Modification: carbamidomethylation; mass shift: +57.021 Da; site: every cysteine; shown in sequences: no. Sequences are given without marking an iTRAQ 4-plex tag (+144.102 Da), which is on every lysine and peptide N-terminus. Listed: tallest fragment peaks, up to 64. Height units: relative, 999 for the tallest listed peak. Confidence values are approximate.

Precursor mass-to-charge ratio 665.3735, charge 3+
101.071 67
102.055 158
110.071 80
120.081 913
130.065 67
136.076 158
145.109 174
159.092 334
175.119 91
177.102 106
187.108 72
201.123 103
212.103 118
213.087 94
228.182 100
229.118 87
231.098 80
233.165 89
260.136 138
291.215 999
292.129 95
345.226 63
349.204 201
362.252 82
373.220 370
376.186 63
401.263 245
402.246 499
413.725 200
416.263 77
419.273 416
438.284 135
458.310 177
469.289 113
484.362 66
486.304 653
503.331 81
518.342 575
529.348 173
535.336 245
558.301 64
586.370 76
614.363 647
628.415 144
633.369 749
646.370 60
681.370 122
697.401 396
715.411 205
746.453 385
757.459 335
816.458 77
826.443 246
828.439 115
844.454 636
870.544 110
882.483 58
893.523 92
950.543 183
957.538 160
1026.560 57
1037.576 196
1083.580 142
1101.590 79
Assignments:
m/z 291.215: y1 +K
m/z 419.273: y2 +Q
m/z 518.342: y3 +V
m/z 633.369: y4 +D
m/z 746.453: y5 +L
m/z 893.523: y6 +F
m/z 950.543: y7 +G
m/z 1037.576: y8 +S
m/z 260.136: b1 +D
m/z 373.220: b2 +L
m/z 486.304: b3 +L
m/z 614.363: b4 +Q
m/z 715.411: b5 +T
m/z 844.454: b6 +E
m/z 957.538: b7 +L
m/z 1101.590: b9 +SG
m/z 401.263: y2-H2O
m/z 402.246: y2-NH3
m/z 697.401: b5-H2O
m/z 826.443: b6-H2O
m/z 1026.560: b8-H2O
m/z 1083.580: b9-H2O
m/z 345.226: a2
m/z 458.310: a3
m/z 586.370: a4
m/z 816.458: a6
m/z 201.123: internal LS
m/z 213.087: internal TE-H2O
m/z 229.118: internal LD
m/z 231.098: internal TE
m/z 292.129: internal SGF
m/z 376.186: internal FLD
m/z 101.071: Imm-Q
m/z 102.055: Imm-E
m/z 120.081: Imm-F
m/z 145.109: cleaved tag
Putative peptide: DLLQTELSGFLDVQK - very strong
Precursor mass error: +0.6 ppm
Intensity explained: 74%
Taxon: Mus musculus

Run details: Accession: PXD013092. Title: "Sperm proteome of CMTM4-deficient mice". The sample material stems from Mus musculus. Conditions of this sample: material: sperm; itraq mix: Cmtm4 knockout and wild type. Digested with trypsin. The mass spectrometer was Q Exactive.